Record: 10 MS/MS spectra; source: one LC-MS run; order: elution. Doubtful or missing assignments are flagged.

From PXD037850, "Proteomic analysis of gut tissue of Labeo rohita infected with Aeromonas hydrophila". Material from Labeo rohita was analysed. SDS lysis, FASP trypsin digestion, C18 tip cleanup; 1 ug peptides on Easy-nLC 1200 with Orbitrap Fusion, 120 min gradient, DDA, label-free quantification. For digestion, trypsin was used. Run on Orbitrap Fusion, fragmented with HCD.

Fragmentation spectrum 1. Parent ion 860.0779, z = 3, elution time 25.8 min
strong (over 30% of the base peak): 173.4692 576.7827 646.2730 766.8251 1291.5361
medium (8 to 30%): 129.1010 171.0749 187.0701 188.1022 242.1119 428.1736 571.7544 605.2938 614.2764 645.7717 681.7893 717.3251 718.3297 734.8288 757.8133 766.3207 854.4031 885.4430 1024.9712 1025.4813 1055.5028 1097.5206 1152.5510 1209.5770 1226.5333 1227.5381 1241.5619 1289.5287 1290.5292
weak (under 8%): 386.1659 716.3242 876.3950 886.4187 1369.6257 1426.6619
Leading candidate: unidentified

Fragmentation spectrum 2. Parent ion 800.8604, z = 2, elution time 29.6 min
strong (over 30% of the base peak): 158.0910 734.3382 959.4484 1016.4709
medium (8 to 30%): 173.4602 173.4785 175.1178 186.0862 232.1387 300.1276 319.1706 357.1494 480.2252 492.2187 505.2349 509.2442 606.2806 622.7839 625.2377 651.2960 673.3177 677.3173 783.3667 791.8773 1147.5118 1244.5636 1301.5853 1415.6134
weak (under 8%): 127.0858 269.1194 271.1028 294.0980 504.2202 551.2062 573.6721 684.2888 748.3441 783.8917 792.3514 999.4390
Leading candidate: (cam)-GANGPMGPQGATGESGR
Posterior probability: 60%
Ions assigned: 175.1178 is y1, 232.1387 is y2, 319.1706 is y3, 505.2349 is y5, 606.2806 is y6, 677.3173 is y7, 734.3382 is y8, 959.4484 is y10, 480.2252 is y10(2+), 1016.4709 is y11, 1147.5118 is y12, 1244.5636 is y13, 622.7839 is y13(2+), 1301.5853 is y14, 651.2960 is y14(2+), 1415.6134 is y15, 186.0862 is b2, 300.1276 is b3, 357.1494 is b4, 999.4390 is y11-NH3, 625.2377 is b7-NH3, 158.0910 is a2

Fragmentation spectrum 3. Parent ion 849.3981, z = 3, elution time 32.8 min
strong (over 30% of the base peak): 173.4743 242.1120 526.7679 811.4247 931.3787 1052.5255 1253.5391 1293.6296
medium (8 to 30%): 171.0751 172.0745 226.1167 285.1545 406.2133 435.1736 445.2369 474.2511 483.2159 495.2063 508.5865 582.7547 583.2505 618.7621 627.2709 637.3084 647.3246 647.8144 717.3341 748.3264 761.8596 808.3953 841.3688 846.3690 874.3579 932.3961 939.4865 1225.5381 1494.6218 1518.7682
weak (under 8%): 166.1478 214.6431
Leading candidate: GDRGETGNSGPPGAP(ox)GAP(ox)GAP(ox)GPVGPSGK
Posterior probability: 35%
Ions assigned: 445.2369 is y5, 811.4247 is y9, 406.2133 is y9(2+), 939.4865 is y11, 1052.5255 is y12, 526.7679 is y12(2+), 1293.6296 is y15, 647.3246 is y15(2+), 808.3953 is y19(2+), 874.3579 is b9, 931.3787 is b10, 1253.5391 is b14, 627.2709 is b14(2+), 1494.6218 is b17, 582.7547 is b13-H2O(2+), 583.2505 is b13-NH3(2+), 618.7621 is b14-NH3(2+), 846.3690 is a9, 1225.5381 is a14, 171.0751 is int(P(ox)G), 226.1167 is int(PGA), 242.1120 is int(SGP), 483.2159 is int(P(ox)GAP(ox)GA)

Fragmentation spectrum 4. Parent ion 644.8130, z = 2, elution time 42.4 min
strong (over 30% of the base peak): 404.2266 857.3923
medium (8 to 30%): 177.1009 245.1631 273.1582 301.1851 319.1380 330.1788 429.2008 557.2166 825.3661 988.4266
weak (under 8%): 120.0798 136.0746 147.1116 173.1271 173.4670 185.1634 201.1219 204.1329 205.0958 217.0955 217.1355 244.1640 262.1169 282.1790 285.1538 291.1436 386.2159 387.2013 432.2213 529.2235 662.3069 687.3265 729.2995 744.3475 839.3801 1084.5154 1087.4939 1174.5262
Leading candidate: GFGGLP(ox)GP(ox)SGEPGK
Posterior probability: 75%
Ions assigned: 147.1116 is y1, 204.1329 is y2, 301.1851 is y3, 687.3265 is y7, 744.3475 is y8, 857.3923 is y9, 429.2008 is y9(2+), 1084.5154 is y12, 205.0958 is b2, 262.1169 is b3, 319.1380 is b4, 432.2213 is b5, 988.4266 is b11, 839.3801 is y9-H2O, 177.1009 is a2, 291.1436 is a4, 404.2266 is a5, 557.2166 is int(P(ox)GP(ox)SGE), 120.0798 is imm F

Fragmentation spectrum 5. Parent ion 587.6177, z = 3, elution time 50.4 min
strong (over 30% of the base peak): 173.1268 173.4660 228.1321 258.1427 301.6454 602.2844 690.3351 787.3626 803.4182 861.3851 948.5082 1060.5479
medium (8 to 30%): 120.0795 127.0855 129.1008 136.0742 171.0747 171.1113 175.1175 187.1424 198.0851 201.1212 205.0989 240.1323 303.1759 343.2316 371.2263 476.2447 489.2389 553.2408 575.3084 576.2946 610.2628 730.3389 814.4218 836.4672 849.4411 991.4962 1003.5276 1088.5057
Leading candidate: GPP(ox)GPMGPPGLGGAP(ox)GEAGR
Posterior probability: 40%
Other candidates: GP(ox)PGPMGPPGLGGAP(ox)GEAGR, probability 25%; GPPGPM(ox)GPPGLGGAP(ox)GEAGR, probability 5%
Ions assigned (top candidate): 175.1175 is y1, 303.1759 is y3, 489.2389 is y5, 602.2844 is y6, 301.6454 is y6(2+), 730.3389 is y8, 787.3626 is y9, 576.2946 is y13(2+), 553.2408 is b6, 610.2628 is b7, 861.3851 is b10, 1088.5057 is b13, 127.0855 is a2, 240.1323 is a3, 228.1321 is int(GLG)

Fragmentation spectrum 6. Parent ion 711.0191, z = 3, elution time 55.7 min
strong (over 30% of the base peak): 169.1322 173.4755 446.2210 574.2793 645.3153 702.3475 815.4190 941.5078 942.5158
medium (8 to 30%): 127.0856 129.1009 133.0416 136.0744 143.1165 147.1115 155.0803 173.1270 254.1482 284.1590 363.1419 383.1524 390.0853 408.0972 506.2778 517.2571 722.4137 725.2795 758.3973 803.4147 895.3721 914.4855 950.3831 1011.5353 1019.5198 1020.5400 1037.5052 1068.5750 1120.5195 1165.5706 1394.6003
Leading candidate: GLP(ox)GPDGNNGPAGPVGLAGAP(ox)GEK
Posterior probability: 65%
Ions assigned: 147.1115 is y1, 446.2210 is y4, 517.2571 is y5, 574.2793 is y6, 645.3153 is y7, 758.3973 is y8, 815.4190 is y9, 914.4855 is y10, 1011.5353 is y11, 506.2778 is y11(2+), 1037.5052 is y23(2+), 284.1590 is b3, 129.1009 is y1-H2O, 143.1165 is a2, 127.0856 is int(GP-CO), 155.0803 is int(GP), 254.1482 is int(GPV), 383.1524 is int(P(ox)GPD)

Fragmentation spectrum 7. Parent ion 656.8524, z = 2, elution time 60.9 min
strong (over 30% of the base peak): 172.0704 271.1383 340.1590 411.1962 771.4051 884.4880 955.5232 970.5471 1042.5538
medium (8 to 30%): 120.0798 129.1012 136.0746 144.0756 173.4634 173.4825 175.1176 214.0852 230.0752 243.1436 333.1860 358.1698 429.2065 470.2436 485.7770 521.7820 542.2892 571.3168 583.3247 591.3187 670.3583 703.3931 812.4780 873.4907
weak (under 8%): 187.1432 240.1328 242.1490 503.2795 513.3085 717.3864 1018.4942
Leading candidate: (carb)-GAVSALTSLHGTR
Posterior probability: 85%
Monoisotopic mass: 1311.6895 Da; Matched intensity: 70%; Backbone bonds with an ion: 10 of 12; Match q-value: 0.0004; Stretches of unproven order: G1-A2, G11-T12
Ions assigned: 175.1176 is y1, 333.1860 is y3, 470.2436 is y4, 583.3247 is y5, 670.3583 is y6, 771.4051 is y7, 884.4880 is y8, 955.5232 is y9, 1042.5538 is y10, 521.7820 is y10(2+), 571.3168 is y11(2+), 172.0704 is b2, 271.1383 is b3, 358.1698 is b4, 429.2065 is b5, 542.2892 is b6, 340.1590 is b4-H2O, 411.1962 is b5-H2O, 144.0756 is a2, 243.1436 is a3

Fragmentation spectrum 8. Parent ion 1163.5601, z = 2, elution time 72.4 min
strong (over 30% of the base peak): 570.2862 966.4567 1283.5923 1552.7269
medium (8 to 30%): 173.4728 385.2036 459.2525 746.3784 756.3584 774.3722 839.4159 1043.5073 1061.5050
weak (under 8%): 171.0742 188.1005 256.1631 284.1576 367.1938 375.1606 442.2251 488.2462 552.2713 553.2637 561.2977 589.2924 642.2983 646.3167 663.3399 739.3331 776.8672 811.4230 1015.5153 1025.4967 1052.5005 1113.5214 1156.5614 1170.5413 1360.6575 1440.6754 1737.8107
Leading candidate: GFP(ox)GLTGQP(ox)GVP(ox)GFP(ox)GPEGPSGPR
Posterior probability: 35%
Ions assigned: 966.4567 is y10, 1113.5214 is y11, 1170.5413 is y12, 1283.5923 is y13, 642.2983 is y13(2+), 1552.7269 is y16, 776.8672 is y16(2+), 1737.8107 is y18, 1061.5050 is y22(2+), 375.1606 is b4, 488.2462 is b5, 589.2924 is b6, 646.3167 is b7, 774.3722 is b8, 1043.5073 is b11, 1156.5614 is b12, 553.2637 is y6-NH3, 1052.5005 is y22-H2O(2+), 756.3584 is b8-H2O, 1025.4967 is b11-H2O, 561.2977 is a6, 746.3784 is a8, 1015.5153 is a11, 171.0742 is int(P(ox)G), 284.1576 is int(P(ox)GL), 385.2036 is int(P(ox)GLT), 442.2251 is int(P(ox)GLTG), 570.2862 is int(P(ox)GLTGQ)

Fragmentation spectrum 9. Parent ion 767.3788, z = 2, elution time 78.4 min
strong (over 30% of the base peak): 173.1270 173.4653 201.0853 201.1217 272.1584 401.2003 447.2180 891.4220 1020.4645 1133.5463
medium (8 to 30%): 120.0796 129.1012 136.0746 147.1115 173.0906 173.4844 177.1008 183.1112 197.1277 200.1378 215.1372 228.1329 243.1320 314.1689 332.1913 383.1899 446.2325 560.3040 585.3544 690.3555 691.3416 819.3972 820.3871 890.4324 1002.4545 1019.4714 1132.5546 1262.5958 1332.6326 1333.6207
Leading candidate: SIAELEAEMLN(deam)GQK
Posterior probability: 98%
Monoisotopic mass: 1532.7392 Da; Matched intensity: 70%; Backbone bonds with an ion: 11 of 13; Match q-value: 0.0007; Stretches of unproven order: S1-I2, G12-Q13
Ions assigned: 147.1115 is y1, 332.1913 is y3, 447.2180 is y4, 560.3040 is y5, 691.3416 is y6, 820.3871 is y7, 891.4220 is y8, 1020.4645 is y9, 1133.5463 is y10, 1262.5958 is y11, 1333.6207 is y12, 201.1217 is b2, 272.1584 is b3, 401.2003 is b4, 129.1012 is y1-H2O, 1002.4545 is y9-H2O, 183.1112 is b2-H2O, 383.1899 is b4-H2O, 173.1270 is a2, 173.0906 is int(AE-CO), 201.0853 is int(AE), 215.1372 is int(EL-CO), 243.1320 is int(EL), 314.1689 is int(IAE)

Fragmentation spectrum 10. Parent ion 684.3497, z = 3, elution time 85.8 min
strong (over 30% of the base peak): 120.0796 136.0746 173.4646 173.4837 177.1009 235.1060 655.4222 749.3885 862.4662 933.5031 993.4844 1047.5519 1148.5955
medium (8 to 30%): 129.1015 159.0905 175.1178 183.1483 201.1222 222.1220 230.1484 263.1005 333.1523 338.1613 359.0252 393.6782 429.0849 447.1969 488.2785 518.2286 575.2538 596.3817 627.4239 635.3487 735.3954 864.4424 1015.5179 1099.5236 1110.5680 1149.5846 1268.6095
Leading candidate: (cam)-FQNAGTQVTNALNFAIER
Posterior probability: 75%
Ions assigned: 175.1178 is y1, 488.2785 is y4, 635.3487 is y5, 749.3885 is y6, 862.4662 is y7, 933.5031 is y8, 1047.5519 is y9, 1148.5955 is y10, 333.1523 is b2, 447.1969 is b3, 518.2286 is b4, 575.2538 is b5, 177.1009 is a1, 120.0796 is imm F